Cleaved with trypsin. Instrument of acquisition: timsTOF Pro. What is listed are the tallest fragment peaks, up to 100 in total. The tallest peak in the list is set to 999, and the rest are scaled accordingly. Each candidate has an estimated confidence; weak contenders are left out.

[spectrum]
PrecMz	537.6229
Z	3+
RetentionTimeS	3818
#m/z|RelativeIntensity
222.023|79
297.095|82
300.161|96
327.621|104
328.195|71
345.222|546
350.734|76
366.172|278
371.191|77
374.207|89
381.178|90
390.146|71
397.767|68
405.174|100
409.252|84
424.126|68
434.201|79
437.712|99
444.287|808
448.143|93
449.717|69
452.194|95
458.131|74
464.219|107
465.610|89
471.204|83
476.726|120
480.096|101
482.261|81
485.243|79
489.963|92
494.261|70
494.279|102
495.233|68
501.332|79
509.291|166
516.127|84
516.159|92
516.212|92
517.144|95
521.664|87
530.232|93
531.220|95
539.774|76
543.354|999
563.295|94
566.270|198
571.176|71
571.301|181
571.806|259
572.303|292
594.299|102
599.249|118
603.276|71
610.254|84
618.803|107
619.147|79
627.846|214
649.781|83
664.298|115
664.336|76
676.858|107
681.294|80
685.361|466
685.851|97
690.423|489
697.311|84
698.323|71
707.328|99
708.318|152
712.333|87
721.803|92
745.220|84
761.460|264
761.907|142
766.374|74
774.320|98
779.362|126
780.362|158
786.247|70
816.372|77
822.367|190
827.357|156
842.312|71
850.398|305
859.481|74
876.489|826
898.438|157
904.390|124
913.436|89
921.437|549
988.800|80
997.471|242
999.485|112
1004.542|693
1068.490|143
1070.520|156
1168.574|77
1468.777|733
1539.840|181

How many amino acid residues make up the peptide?
Residue count: 15.

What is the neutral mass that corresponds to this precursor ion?
It comes to 1609.847 Da, via (m/z − 1.00728) × 3.

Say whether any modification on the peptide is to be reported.
Negative.

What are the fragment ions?
y(3) +IGR: 345.222
y(4) +V: 444.287
y(5) +V: 543.354
y(6) +F: 690.423
y(7) +A: 761.460
y(8) +D: 876.489
y(9) +Q: 1004.542
y(10)++ +H: 571.301
y(11)++ +L: 627.846
y(12)++ +D: 685.361
y(13) +V: 1468.777
y(14) +A: 1539.840
b(8): 850.398
b(9) +A: 921.437
b(10) +F: 1068.490
y(3)-NH3: 328.195
y(9)-NH3++: 494.261
y(12)-NH3++: 676.858
y(14)-NH3++: 761.907
DLH internal: 366.172

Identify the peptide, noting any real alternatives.
* AAVDLHQDAFVVIGR	0.99

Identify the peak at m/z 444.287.
Peak at m/z 444.287, assigned y(4): the last 4 residues (VIGR), charge 1+.